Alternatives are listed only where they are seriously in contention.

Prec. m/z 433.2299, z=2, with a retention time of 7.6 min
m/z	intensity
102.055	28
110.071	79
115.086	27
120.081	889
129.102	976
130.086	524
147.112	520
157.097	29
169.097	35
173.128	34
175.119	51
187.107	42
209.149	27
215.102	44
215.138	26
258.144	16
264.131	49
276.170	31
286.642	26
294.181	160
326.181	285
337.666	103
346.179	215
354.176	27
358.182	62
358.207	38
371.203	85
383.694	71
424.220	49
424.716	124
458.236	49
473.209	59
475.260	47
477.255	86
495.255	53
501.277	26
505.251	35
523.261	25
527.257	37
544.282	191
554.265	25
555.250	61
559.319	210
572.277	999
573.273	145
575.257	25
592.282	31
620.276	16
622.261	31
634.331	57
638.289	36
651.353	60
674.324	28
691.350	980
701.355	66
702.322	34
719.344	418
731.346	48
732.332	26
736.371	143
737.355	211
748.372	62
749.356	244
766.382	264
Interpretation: VDRSNFK, 99%
Modified residues: none
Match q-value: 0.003
Peptide ends: one end was not made by the enzyme
Fragment ions:
147.112 → y1 +K
294.181 → y2 +F
495.255 → y4 +SN
651.353 → y5 +R
326.181 → y5++
766.382 → y6 +D
383.694 → y6++
215.102 → b2 +VD
371.203 → b3 +R
458.236 → b4 +S
572.277 → b5 +N
286.642 → b5++
719.344 → b6 +F
129.102 → y1-H2O
130.086 → y1-NH3
276.170 → y2-H2O
634.331 → y5-NH3
748.372 → y6-H2O
749.356 → y6-NH3
354.176 → b3-NH3
554.265 → b5-H2O
555.250 → b5-NH3
702.322 → b6-NH3
187.107 → a2
544.282 → a5
691.350 → a6
424.220 → p-H2O++
424.716 → p-NH3++
358.182 → int. RSN
473.209 → int. DRSN
505.251 → int. RSNF
120.081 → imm. F

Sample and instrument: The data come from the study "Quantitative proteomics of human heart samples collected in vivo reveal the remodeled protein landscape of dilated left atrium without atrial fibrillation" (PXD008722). Species: Homo sapiens. Sample details: material: right atrium biopsy; clinical group: mitral valve regurgitation; fraction: 3. Peptides were generated by digestion with trypsin. MS instrument: Q Exactive | fragmentation: HCD.